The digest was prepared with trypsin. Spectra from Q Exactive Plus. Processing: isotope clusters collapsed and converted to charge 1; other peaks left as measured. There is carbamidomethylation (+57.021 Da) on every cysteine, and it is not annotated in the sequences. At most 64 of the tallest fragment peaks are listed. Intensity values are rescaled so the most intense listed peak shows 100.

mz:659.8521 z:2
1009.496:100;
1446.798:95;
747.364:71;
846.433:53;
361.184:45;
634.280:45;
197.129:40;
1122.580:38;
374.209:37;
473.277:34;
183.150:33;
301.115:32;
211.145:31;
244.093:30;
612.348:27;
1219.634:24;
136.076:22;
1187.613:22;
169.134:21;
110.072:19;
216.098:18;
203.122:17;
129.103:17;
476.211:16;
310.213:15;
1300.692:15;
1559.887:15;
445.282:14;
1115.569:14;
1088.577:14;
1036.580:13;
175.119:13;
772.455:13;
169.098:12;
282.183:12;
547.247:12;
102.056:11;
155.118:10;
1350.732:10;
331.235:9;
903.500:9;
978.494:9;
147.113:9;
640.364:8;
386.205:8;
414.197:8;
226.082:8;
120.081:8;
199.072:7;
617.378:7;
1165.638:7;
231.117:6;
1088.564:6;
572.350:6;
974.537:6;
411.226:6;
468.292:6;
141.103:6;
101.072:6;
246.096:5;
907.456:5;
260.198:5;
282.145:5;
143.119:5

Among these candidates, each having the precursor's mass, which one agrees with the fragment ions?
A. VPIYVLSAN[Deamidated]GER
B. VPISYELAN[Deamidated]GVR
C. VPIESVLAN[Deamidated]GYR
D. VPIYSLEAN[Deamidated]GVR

(A)
Matches (b and y ions) = 15 for A, 6 for B, 6 for C and 8 for D.

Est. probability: 0.99
Assigned peaks: immonium E (102.06) | immonium Y (136.08) | a2 (169.13) | y1 (175.12) | int. PI-CO (183.15) | b2 (197.13) | int. PI (211.15) | int. AN[Deamidated]G (244.09) | b3 (310.21) | y3 (361.18) | int. PIY (374.21) | a4 (445.28) | b4 (473.28) | y4 (476.21) | y5 (547.25) | b5 (572.35) | y6 (634.28) | y7 (747.36) | b7 (772.46) | y8 (846.43) | y9 (1009.50) | y10 (1122.58) | y11 (1219.63)